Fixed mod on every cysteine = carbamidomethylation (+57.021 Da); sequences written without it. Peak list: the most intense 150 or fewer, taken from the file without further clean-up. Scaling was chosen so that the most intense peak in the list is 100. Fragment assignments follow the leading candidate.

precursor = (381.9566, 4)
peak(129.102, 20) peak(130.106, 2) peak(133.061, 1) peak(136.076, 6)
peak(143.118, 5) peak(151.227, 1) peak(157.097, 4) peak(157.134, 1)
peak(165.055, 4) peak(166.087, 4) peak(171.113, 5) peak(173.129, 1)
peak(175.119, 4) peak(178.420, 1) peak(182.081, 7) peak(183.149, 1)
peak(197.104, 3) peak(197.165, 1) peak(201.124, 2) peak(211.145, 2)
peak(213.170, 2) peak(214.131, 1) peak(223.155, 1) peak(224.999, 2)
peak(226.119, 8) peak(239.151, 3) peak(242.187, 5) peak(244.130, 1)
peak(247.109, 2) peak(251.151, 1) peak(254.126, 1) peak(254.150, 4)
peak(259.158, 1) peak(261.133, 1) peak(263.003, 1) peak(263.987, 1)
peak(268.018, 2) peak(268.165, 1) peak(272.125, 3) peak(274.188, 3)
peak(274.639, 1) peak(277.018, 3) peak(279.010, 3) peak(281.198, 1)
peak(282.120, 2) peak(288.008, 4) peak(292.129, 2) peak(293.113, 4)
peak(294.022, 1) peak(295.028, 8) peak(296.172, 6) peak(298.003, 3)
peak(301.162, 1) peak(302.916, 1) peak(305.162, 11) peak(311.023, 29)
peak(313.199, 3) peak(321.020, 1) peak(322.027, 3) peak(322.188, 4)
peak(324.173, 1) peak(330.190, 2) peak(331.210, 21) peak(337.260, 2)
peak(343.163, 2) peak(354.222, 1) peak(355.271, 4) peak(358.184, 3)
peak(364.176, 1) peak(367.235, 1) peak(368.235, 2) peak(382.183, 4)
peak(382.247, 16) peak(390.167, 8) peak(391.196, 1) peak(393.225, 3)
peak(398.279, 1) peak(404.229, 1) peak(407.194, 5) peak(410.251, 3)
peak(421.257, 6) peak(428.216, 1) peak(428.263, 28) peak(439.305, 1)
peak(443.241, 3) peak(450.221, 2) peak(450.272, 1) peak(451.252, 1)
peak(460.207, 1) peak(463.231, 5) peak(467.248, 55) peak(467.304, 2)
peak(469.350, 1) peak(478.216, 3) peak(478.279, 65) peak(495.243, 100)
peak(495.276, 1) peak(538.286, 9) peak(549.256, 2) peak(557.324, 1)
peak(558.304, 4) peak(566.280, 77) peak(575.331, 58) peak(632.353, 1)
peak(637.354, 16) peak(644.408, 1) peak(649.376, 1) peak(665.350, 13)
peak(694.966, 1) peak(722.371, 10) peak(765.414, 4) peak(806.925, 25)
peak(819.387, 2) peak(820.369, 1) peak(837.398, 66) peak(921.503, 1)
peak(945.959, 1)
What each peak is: 166.09 [y1 +F], 322.19 [y2 +R], 421.26 [y3 +V], 478.28 [y4 +G], 575.33 [y5 +P], 214.13 [b2 +GR], 301.16 [b3 +S], 358.18 [b4 +G], 495.24 [b5 +H], 566.28 [b6 +A], 665.35 [b7 +V], 722.37 [b8 +G], 837.40 [b9 +D], 305.16 [y2-NH3], 404.23 [y3-NH3], 558.30 [y5-NH3], 197.10 [b2-NH3], 478.22 [b5-NH3], 549.26 [b6-NH3], 274.64 [b6-H2O^2+], 324.17 [b7-H2O^2+], 819.39 [b9-H2O], 820.37 [b9-NH3], 330.19 [a4], 467.25 [a5], 538.29 [a6], 637.35 [a7], 129.10 [internal VG-CO], 143.12 [internal AV-CO], 157.10 [internal VG], 171.11 [internal AV], 183.15 [internal IP-CO], 211.15 [internal IP], 254.15 [internal PGV], 268.17 [internal IPG], 272.13 [internal VGD], 282.12 [internal SGH], 313.20 [internal GVR], 343.16 [internal AVGD], 367.24 [internal IPGV], 410.25 [internal PGVR], 130.11 [internal VG-CO isotope]
Peptide: GRSGHAVGDIPGVRF (confident, 99%)
Modifications: none
Explained intensity: 67%
Bonds covered: 13 of 14
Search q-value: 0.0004
Residues whose order the peaks leave open: G1-R2

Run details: organism=Caenorhabditis elegans. Recorded for this sample: strain: syp-4::ha(ie29); gfp::cosa-1(meIs8); genotype: HA-tagged SYP-4, GFP-tagged COSA-1; material: meiotic nuclei from germline; time: young adult (48 hours after L1); medium: peptone-enriched nematode growth medium with E. coli OP50; treatment: bait: anti-HA antibody (SYP-4::HA); extract: anti-HA immunoprecipitation, in-gel digestion. Digestion protease: chymotrypsin.